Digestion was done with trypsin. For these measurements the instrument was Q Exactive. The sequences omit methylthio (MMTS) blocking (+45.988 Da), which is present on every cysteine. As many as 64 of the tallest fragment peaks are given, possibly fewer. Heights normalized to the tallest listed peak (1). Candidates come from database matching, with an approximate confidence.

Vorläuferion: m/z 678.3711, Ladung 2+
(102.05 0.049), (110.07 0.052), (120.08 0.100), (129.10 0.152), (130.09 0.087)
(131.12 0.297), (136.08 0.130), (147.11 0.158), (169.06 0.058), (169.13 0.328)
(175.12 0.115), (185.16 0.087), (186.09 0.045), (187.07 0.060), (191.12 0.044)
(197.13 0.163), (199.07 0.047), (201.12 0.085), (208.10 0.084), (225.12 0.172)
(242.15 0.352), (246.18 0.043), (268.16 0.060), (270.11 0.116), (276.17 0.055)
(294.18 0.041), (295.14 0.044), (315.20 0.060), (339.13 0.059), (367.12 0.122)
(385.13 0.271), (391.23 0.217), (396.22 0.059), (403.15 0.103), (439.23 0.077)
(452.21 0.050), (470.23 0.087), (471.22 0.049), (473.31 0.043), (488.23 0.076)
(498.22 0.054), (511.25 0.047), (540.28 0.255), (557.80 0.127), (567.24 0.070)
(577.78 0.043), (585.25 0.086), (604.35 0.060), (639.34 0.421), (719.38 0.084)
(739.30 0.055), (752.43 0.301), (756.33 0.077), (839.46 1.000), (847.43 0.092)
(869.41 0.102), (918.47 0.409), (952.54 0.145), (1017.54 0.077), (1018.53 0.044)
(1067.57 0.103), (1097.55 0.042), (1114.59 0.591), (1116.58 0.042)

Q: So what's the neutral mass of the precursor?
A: It comes to 1354.728 Da, via (m/z − 1.00728) × 2.

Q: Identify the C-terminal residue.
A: That is lysine (K).

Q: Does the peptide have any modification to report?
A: Nope.

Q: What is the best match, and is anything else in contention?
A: IQPVAQDMNLVK, confident

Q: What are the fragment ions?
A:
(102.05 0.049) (?), (110.07 0.052) (?), (120.08 0.100) (?), (129.10 0.152) (y1-H2O), (130.09 0.087) (y1-NH3)
(131.12 0.297) (?), (136.08 0.130) (?), (147.11 0.158) (y1), (169.06 0.058) (?), (169.13 0.328) (?)
(175.12 0.115) (?), (185.16 0.087) (?), (186.09 0.045) (?), (187.07 0.060) (?), (191.12 0.044) (?)
(197.13 0.163) (?), (199.07 0.047) (?), (201.12 0.085) (?), (208.10 0.084) (?), (225.12 0.172) (b2-NH3)
(242.15 0.352) (b2), (246.18 0.043) (y2), (268.16 0.060) (int PVA), (270.11 0.116) (?), (276.17 0.055) (?)
(294.18 0.041) (?), (295.14 0.044) (?), (315.20 0.060) (?), (339.13 0.059) (?), (367.12 0.122) (?)
(385.13 0.271) (?), (391.23 0.217) (?), (396.22 0.059) (int QPVA), (403.15 0.103) (?), (439.23 0.077) (?)
(452.21 0.050) (?), (470.23 0.087) (?), (471.22 0.049) (?), (473.31 0.043) (y4), (488.23 0.076) (?)
(498.22 0.054) (?), (511.25 0.047) (int PVAQD), (540.28 0.255) (?), (557.80 0.127) (y10²⁺), (567.24 0.070) (?)
(577.78 0.043) (?), (585.25 0.086) (?), (604.35 0.060) (y5), (639.34 0.421) (?), (719.38 0.084) (y6)
(739.30 0.055) (?), (752.43 0.301) (?), (756.33 0.077) (?), (839.46 1.000) (?), (847.43 0.092) (y7)
(869.41 0.102) (?), (918.47 0.409) (y8), (952.54 0.145) (?), (1017.54 0.077) (y9), (1018.53 0.044) (?)
(1067.57 0.103) (?), (1097.55 0.042) (y10-NH3), (1114.59 0.591) (y10), (1116.58 0.042) (?)